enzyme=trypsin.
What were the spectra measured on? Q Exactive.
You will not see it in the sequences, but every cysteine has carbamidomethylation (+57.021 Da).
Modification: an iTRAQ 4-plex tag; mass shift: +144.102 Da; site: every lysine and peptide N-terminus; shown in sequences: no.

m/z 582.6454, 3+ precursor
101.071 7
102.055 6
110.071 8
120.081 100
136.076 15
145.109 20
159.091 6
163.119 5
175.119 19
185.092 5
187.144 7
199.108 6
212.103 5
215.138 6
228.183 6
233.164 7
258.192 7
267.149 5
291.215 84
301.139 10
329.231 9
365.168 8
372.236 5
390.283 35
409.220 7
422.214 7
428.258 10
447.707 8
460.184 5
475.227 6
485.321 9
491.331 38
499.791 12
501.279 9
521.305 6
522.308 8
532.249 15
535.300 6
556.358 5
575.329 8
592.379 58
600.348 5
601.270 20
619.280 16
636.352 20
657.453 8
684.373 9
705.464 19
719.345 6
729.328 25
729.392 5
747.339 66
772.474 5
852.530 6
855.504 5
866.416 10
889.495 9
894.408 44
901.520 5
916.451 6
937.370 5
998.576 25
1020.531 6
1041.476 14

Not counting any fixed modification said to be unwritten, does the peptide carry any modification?
No, none.

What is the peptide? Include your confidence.
DTNGSQFFITTVK [almost certain]

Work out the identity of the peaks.
- 291.215: y1
- 390.283: y2
- 491.331: y3
- 592.379: y4
- 705.464: y5
- 852.530: y6
- 475.227: b3
- 532.249: b4
- 619.280: b5
- 747.339: b6
- 894.408: b7
- 1041.476: b8
- 684.373: y11-H2O^2+
- 601.270: b5-H2O
- 729.328: b6-H2O
- 719.345: a6
- 866.416: a7
- 187.144: internal-IT-CO
- 215.138: internal-IT
- 101.071: imm. Q
- 120.081: imm. F
- 145.109: whole tag

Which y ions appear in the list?
y1, y2, y3, y4, y5 and y6.

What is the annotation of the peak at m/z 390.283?
m/z 390.283 represents y2, namely the last 2 residues (VK), charge 1+.

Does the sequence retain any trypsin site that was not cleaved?
Zero.

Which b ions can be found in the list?
b3, b4, b5, b6, b7 and b8.